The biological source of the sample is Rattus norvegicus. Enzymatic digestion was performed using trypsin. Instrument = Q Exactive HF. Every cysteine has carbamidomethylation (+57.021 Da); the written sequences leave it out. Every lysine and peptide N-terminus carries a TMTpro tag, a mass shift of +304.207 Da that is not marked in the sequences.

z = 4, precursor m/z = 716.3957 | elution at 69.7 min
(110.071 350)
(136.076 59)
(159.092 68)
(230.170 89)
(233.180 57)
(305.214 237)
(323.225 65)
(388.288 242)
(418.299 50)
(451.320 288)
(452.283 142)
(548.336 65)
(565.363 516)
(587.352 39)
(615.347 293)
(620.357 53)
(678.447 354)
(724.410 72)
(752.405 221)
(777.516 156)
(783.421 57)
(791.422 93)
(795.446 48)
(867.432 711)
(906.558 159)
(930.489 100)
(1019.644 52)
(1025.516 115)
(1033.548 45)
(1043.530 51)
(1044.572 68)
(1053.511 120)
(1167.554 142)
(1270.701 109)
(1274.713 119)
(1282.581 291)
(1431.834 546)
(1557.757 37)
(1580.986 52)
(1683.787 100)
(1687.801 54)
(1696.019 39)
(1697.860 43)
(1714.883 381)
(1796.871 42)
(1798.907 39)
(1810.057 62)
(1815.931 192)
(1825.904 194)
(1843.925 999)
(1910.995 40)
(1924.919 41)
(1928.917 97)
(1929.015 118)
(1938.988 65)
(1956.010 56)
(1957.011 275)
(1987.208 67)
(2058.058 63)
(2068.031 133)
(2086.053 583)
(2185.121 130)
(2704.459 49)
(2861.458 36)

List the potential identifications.
FYHDWNDKEIEVLNK
Est. probability: 99%

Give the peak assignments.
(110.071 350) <imm H>
(136.076 59) <imm Y>
(159.092 68) <imm W>
(230.170 89) <unknown>
(233.180 57) <unknown>
(305.214 237) <tag ion>
(323.225 65) <unknown>
(388.288 242) <unknown>
(418.299 50) <unknown>
(451.320 288) <y1>
(452.283 142) <b1>
(548.336 65) <y2-NH3>
(565.363 516) <y2>
(587.352 39) <a2>
(615.347 293) <b2>
(620.357 53) <unknown>
(678.447 354) <y3>
(724.410 72) <a3>
(752.405 221) <b3>
(777.516 156) <y4>
(783.421 57) <unknown>
(791.422 93) <internal-NDKE>
(795.446 48) <unknown>
(867.432 711) <b4>
(906.558 159) <y5>
(930.489 100) <unknown>
(1019.644 52) <y6>
(1025.516 115) <a5>
(1033.548 45) <unknown>
(1043.530 51) <b11++>
(1044.572 68) <unknown>
(1053.511 120) <b5>
(1167.554 142) <b6>
(1270.701 109) <unknown>
(1274.713 119) <unknown>
(1282.581 291) <b7>
(1431.834 546) <unknown>
(1557.757 37) <unknown>
(1580.986 52) <y8>
(1683.787 100) <unknown>
(1687.801 54) <unknown>
(1696.019 39) <y9>
(1697.860 43) <b8-NH3>
(1714.883 381) <b8>
(1796.871 42) <unknown>
(1798.907 39) <unknown>
(1810.057 62) <y10>
(1815.931 192) <a9>
(1825.904 194) <b9-H2O>
(1843.925 999) <b9>
(1910.995 40) <unknown>
(1924.919 41) <unknown>
(1928.917 97) <unknown>
(1929.015 118) <a10>
(1938.988 65) <b10-H2O>
(1956.010 56) <unknown>
(1957.011 275) <b10>
(1987.208 67) <unknown>
(2058.058 63) <a11>
(2068.031 133) <b11-H2O>
(2086.053 583) <b11>
(2185.121 130) <b12>
(2704.459 49) <unknown>
(2861.458 36) <unknown>

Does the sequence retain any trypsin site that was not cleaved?
1: after K8.

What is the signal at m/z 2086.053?
m/z 2086.053, ion b11, the first 11 residues (FYHDWNDKEIE), charge 1+.

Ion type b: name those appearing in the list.
b1, b2, b3, b4, b5, b6, b7, b8, b9, b10, b11 and b12.